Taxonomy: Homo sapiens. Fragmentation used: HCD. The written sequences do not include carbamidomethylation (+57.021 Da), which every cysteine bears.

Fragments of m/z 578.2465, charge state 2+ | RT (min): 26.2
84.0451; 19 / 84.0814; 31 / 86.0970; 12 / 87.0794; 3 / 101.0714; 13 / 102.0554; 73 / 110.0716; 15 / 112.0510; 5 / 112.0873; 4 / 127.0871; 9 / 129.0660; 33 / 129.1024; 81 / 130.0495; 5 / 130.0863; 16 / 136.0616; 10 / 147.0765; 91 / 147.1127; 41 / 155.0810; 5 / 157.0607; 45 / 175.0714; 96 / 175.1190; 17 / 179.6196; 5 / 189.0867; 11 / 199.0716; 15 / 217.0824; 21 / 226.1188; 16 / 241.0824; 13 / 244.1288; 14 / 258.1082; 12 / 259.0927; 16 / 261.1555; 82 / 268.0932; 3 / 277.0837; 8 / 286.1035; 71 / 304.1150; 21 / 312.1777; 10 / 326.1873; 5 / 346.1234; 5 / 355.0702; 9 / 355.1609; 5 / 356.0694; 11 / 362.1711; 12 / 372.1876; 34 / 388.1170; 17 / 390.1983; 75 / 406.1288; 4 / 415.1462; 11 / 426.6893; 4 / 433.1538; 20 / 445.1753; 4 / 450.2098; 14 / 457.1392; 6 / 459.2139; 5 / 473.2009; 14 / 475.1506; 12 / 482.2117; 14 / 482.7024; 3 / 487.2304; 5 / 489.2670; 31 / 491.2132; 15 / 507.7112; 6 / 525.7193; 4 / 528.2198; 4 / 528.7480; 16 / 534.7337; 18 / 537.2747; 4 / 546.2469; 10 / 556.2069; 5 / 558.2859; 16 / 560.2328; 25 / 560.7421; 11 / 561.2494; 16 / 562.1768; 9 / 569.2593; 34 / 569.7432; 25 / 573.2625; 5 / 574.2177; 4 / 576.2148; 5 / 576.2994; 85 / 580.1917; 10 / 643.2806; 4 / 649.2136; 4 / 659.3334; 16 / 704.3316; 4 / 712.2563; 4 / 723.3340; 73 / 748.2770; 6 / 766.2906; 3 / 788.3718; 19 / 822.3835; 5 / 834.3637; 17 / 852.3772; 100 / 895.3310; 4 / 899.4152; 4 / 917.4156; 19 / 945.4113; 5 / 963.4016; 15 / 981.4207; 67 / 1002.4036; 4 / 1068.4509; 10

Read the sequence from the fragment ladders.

The precursor at m/z 578.2465 with charge 2+ has a neutral mass of 1154.478 Da.

For the y series, read from the C-terminus and start from water plus a proton (19.018):
y1 147.1127: +128.0949 = K
y2 261.1555: +114.0428 = N
y3 390.1983: +129.0428 = E
y4 489.2670: +99.0687 = V
y5 576.2994: +87.0324 = S
y6 723.3340: +147.0346 = M(+15.99)
y7 852.3772: +129.0432 = E
y8 981.4207: +129.0435 = E
y9 1068.4509: +87.0302 = S
Taking the last y ion from MH+ leaves 87.03 = S

From the N-terminus, the b series, with one proton (1.007) as its origin:
b2 175.0714: +174.0641 = tentatively S + S
b3 304.1150: +129.0436 = E
b4 433.1538: +129.0388 = E
b5 580.1917: +147.0379 = M(+15.99)
b? 766.2906: +186.0989 = a gap that fits W, or S + V (order open)
b? 895.3310: +129.0404 = E
Step from the last b ion to MH+ less water: 242.14 = a gap that fits E + L/I, or K + N (order open)

The sequence assigned to this spectrum is SSEEM(ox)SVENK, and its computed mass is 1154.476 Da.

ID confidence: very high, 99%
Peak assignments:
- immonium E-H2O, 84.0451
- immonium K-NH3, 84.0814
- immonium E, 102.0554
- y1-H2O+, 129.1024
- y1-NH3+, 130.0863
- a2+, 147.0765
- y1+, 147.1127
- b2-H2O+, 157.0607
- b2+, 175.0714
- int(SE-CO), 189.0867
- int(SE-H2O), 199.0716
- int(SE), 217.0824
- int(EE-H2O), 241.0824
- y2-NH3+, 244.1288
- int(EE), 259.0927
- y2+, 261.1555
- int(EM(ox)), 277.0837
- b3-H2O+, 286.1035
- b3+, 304.1150
- int(SEE), 346.1234
- y6++, 362.1711
- y3-H2O+, 372.1876
- int(EEM(ox)-H2O), 388.1170
- y3+, 390.1983
- int(EEM(ox)), 406.1288
- b4-H2O+, 415.1462
- y7++, 426.6893
- b4+, 433.1538
- y8-CH4SO++, 459.2139
- y8-H2O++, 482.2117
- y8-NH3++, 482.7024
- y4+, 489.2670
- y8++, 491.2132
- y9-H2O++, 525.7193
- y9++, 534.7337
- prec-CH4SO++, 546.2469
- y5-H2O+, 558.2859
- b5-H2O+, 562.1768
- y5+, 576.2994
- b5+, 580.1917
- b6-H2O+, 649.2136
- y6-CH4SO+, 659.3334
- y6+, 723.3340
- b7-H2O+, 748.2770
- b7+, 766.2906
- y7-H2O+, 834.3637
- y7+, 852.3772
- b8+, 895.3310
- y8-CH4SO+, 917.4156
- y8-H2O+, 963.4016
- y8+, 981.4207
- y9+, 1068.4509